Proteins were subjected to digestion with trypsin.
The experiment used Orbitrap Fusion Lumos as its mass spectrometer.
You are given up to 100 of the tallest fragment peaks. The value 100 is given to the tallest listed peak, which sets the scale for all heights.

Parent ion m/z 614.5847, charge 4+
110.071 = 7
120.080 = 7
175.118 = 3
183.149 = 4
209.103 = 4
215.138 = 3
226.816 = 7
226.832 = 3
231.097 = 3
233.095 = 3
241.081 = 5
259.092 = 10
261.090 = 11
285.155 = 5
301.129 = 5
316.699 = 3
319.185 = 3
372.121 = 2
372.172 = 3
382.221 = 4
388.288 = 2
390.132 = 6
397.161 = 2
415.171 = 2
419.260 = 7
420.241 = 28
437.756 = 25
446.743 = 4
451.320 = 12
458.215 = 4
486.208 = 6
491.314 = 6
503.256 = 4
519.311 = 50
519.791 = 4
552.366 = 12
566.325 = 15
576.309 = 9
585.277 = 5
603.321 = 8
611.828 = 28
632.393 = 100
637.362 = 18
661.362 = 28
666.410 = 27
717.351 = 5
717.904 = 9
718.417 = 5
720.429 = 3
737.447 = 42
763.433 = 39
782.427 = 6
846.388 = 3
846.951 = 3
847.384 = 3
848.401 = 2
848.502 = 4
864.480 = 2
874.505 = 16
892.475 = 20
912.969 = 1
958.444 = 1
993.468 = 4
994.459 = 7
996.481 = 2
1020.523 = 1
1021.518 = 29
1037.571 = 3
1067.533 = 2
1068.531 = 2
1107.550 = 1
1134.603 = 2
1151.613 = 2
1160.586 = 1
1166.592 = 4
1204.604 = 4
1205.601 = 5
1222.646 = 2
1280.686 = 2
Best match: (+304.21)-DVLMEEIVANYHANTK(+304.21) 0.99
Modified residues: a TMTpro tag on the N-terminus and a TMTpro tag on K16
Formula: C96[13C]14H177N23[15N]4O33S
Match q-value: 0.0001
Neutral mass: 2454.310 Da
Stretches of unproven order: none
Explained peaks: 110.071 [Imm-H], 209.103 [int HA], 231.097 [int EE-CO], 233.095 [int ME-CO], 241.081 [int EE-H2O], 259.092 [int EE], 261.090 [int ME], 285.155 [int VAN], 301.129 [int YH], 372.121 [int MEE-H2O], 390.132 [int MEE], 415.171 [int NYH], 420.241 [b(1)], 437.756 [y(5) 2+], 451.320 [y(1)], 486.208 [int ANYH], 491.314 [a(2)], 519.311 [b(2)], 552.366 [y(2)], 576.309 [y(7) 2+], 611.828 [y(8) 2+], 632.393 [b(3)], 661.362 [y(9) 2+], 666.410 [y(3)], 717.904 [y(10) 2+], 737.447 [y(4)], 763.433 [b(4)], 782.427 [y(11) 2+], 846.951 [y(12) 2+], 864.480 [a(5)], 874.505 [y(5)], 892.475 [b(5)], 1021.518 [b(6)], 1037.571 [y(6)], 1134.603 [b(7)], 1151.613 [y(7)], 1222.646 [y(8)]
Likely co-fragmented peptide: (+304.21)-NFAPIFEDVAQER (3+, m/z 613.99): 175.118 [y(1)], 503.256 [y(4)], 566.325 [b(2)], 637.362 [b(3)], 717.351 [y(6)], 993.468 [y(8)]